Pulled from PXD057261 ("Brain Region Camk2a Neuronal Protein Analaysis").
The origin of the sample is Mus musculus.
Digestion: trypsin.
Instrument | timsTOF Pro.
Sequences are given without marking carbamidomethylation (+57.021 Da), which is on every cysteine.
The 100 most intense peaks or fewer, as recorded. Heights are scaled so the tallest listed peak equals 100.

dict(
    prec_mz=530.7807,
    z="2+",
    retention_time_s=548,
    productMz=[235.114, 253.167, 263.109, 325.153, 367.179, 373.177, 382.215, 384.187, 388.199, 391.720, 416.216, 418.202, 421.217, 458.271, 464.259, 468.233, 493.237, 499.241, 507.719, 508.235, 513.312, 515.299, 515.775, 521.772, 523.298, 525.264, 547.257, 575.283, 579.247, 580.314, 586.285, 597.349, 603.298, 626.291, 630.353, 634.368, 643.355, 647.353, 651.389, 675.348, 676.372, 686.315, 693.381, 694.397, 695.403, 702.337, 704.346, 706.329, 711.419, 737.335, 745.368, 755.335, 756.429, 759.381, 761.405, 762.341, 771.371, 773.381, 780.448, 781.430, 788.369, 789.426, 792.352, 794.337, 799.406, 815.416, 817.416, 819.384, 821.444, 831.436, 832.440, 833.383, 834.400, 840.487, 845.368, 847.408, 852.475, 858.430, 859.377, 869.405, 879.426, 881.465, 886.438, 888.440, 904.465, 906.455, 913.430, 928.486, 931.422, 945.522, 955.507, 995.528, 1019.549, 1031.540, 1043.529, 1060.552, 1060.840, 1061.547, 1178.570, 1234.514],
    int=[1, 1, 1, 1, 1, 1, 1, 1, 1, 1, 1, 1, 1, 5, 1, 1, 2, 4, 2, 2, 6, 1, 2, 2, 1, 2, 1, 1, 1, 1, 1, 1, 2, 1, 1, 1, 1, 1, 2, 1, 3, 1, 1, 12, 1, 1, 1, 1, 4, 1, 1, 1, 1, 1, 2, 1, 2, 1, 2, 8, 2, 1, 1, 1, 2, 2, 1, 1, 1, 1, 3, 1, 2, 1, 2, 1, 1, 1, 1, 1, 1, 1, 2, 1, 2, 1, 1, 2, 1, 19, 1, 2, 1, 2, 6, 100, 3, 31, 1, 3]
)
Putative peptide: DFSPRPVSR
Match confidence: 99%
Chemical formula: C46H73N15O14 | Monoisotopic mass: 1059.5461 Da | Precursor error: +0.7 ppm | Share of listed intensity explained: 62% | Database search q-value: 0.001 | Source protein: Junctional cadherin 5-associated protein (Jcad, Q5DTX6) | Protein's organism: Mus musculus | Observed mass: 1059.547 Da | Residues the ladder does not order: F2-S3, P4-R5, P6-V7
Ions assigned:
y4+: 458.271
y8-H2O++: 464.259
precursor-H2O++: 521.772
y5-NH3+: 597.349
y6-NH3+: 694.397
y6-NH3+ M+1: 695.403
y6+: 711.419
y7-H2O+: 780.448
y7-NH3+: 781.430
b7+: 799.406
b8-NH3+: 869.405
b8+: 886.438
y8+: 945.522
precursor+: 1060.552
precursor+ M+1: 1061.547